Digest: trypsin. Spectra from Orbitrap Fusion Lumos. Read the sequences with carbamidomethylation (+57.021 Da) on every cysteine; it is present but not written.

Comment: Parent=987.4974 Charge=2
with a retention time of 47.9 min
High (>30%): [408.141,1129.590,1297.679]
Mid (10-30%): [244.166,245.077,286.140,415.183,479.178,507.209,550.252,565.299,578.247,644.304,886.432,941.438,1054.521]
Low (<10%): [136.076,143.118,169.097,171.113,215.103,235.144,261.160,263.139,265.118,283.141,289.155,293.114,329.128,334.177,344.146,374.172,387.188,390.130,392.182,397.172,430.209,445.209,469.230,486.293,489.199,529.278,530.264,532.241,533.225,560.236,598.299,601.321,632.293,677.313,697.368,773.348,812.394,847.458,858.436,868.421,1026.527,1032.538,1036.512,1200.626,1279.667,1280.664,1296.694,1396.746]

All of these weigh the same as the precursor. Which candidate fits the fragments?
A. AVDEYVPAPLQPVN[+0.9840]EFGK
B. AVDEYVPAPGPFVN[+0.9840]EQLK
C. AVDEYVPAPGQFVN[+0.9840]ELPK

C fits best. Match counts for b and y ions: 12 for A, 11 for B and 15 for C.

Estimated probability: 0.99
Fragment ions:
immonium Y	136.076
a2	143.118
int. PA	169.097
b2	171.113
int. VD	215.103
int. YV-CO	235.144
y2	244.166
int. DE	245.077
int. YV	263.139
int. EY-CO	265.118
int. PGQ	283.141
b3	286.140
int. EY	293.114
int. VDE	344.146
int. EYV-H2O	374.172
a4	387.188
int. DEY-H2O	390.130
int. EYV	392.182
b4-H2O	397.172
int. DEY	408.141
b4	415.183
int. PGQF	430.209
y4	486.293
int. VDEY	507.209
int. PGQFV	529.278
a5	550.252
b5-H2O	560.236
y10++	565.299
b5	578.247
int. PAPGQF	598.299
y5	601.321
int. PGQFVN[+0.9840]	644.304
b6	677.313
y7	847.458
y9	1032.538
y10	1129.590
y11	1200.626
y12-H2O	1279.667
y12-NH3	1280.664
y12	1297.679
y13	1396.746